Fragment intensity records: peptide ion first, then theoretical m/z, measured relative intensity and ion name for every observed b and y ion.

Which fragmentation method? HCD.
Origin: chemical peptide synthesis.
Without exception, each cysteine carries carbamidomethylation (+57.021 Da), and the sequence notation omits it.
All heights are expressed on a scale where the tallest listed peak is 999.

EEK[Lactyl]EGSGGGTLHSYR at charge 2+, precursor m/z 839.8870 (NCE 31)
175.1190,945 = y1
259.0925,46 = b2
338.1823,304 = y2
425.2143,463 = y3
459.2086,174 = b3
474.2383,199 = y9++
562.2732,254 = y4
588.2512,73 = b4
627.7835,186 = b12++
675.3573,110 = y5
710.8444,283 = y13++
732.3046,17 = b6
775.3657,999 = y14++
833.4265,102 = y7
890.4479,70 = y8
947.4694,299 = y9
1004.4167,12 = b10
1034.5013,119 = y10
1091.5228,783 = y11
1220.5654,284 = y12
1341.5917,9 = b13
1420.6815,13 = y13

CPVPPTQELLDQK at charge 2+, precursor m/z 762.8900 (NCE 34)
147.1128,232 = y1
258.0907,137 = b2
275.1714,96 = y2
357.1591,999 = b3
373.2082,188 = y6++
390.1983,66 = y3
536.2877,43 = y9++
584.8140,221 = y10++
616.3665,100 = y5
745.4091,56 = y6
873.4677,56 = y7
974.5153,63 = y8
1071.5681,215 = y9
1168.6208,764 = y10

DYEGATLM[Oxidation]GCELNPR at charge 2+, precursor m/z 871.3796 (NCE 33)
175.1190,999 = y1
272.1717,737 = y2
279.0975,378 = b2
386.2146,291 = y3
499.2987,248 = y4
628.3413,215 = y5

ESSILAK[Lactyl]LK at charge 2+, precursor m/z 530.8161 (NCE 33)
147.1128,140 = y1
217.0819,64 = b2
260.1969,206 = y2
304.1139,51 = b3
322.7207,23 = y5++
379.2627,9 = y6++
460.3130,277 = y3
531.3501,759 = y4
644.4341,999 = y5
757.5182,129 = y6
844.5502,234 = y7
931.5823,56 = y8